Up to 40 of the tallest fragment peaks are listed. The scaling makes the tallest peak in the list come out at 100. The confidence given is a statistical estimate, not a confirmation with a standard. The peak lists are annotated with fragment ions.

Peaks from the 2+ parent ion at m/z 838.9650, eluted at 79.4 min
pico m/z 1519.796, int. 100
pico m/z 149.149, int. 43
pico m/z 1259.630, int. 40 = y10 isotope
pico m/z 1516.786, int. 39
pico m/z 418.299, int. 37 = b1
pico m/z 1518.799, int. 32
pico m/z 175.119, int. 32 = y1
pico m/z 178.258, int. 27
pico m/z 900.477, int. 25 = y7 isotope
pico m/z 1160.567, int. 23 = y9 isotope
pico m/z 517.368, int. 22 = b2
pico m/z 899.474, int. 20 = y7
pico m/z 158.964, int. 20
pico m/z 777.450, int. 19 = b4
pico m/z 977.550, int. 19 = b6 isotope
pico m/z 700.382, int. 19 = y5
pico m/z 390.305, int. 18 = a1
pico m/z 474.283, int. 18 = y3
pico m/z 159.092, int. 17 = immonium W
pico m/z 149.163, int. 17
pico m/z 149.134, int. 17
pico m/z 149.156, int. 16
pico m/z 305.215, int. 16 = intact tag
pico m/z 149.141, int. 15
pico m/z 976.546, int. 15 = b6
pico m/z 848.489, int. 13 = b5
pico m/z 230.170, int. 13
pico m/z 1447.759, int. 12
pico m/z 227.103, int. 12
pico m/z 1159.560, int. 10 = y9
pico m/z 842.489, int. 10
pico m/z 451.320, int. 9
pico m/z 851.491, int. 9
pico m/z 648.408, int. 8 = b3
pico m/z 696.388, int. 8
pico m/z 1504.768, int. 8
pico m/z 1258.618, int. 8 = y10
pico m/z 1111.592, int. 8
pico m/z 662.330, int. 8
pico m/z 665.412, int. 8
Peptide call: (tmtpro)-LVMEAQPEWLR via the M+1 peak (confidence 0.90); (tmtpro)-LTSIEEEPLWR (confidence 0.05)
PTMs: a TMTpro tag on the N-terminus | Molecular formula: C70[13C]7H123N17[15N]2O20S | Explained intensity: 47% | Bonds covered: 8 of 10 | Precursor neutral mass: 1675.915 Da (M+1 peak) | Residues the ladder does not order: P7-E8, W9-L10

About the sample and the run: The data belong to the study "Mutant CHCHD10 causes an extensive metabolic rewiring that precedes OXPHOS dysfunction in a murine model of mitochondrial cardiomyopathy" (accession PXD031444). The sample was taken from Mus musculus. Sample conditions: material: heart. Cleavage enzyme: trypsin. The instrument in this experiment was Orbitrap Fusion Lumos; ions were fragmented by HCD.